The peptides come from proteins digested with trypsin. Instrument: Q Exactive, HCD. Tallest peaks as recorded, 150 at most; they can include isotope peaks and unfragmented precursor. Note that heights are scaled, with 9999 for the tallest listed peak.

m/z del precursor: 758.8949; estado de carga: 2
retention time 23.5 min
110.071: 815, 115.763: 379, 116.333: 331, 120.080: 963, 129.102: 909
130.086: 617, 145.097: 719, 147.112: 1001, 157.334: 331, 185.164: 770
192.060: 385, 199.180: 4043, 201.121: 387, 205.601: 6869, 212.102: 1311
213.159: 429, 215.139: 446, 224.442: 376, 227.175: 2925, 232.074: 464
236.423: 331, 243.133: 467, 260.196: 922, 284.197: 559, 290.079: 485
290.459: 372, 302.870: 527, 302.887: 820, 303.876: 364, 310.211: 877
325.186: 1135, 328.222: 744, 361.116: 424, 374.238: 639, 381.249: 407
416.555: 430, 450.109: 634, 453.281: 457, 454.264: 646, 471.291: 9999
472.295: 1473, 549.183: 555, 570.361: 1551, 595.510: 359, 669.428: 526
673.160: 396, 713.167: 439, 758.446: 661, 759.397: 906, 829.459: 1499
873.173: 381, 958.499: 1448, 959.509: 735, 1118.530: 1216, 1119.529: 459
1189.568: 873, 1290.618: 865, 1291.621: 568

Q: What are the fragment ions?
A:
y1 147.112
y2 260.196
y3 374.238
y4 471.291
y5 570.361
y6 669.428
y7 829.459
y8 958.499
y9 1118.530
y10 1189.568
y11 1290.618
b2 227.175
b3 328.222
y1-H2O 129.102
y1-NH3 130.086
y4-H2O 453.281
y4-NH3 454.264
b3-H2O 310.211
b4-H2O 381.249
a2 199.180
internal PN 212.102
internal LT 215.139
internal AC(+57.02) 232.074
internal C(+57.02)E 290.079
internal PNL 325.186
internal AC(+57.02)E 361.116
internal C(+57.02)EC(+57.02) 450.109
y4 isotope 472.295
y8 isotope 959.509
y9 isotope 1119.529
y11 isotope 1291.621

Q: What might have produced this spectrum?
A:
1. LLTAC(+57.02)EC(+57.02)VVPNLK 99%

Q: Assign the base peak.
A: The m/z 471.291 peak is y4, meaning the last 4 residues (PNLK), charge 1+.

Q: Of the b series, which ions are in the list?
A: b2 and b3.

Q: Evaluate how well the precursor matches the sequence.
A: Computed m/z 758.8967, giving -2.4 ppm error.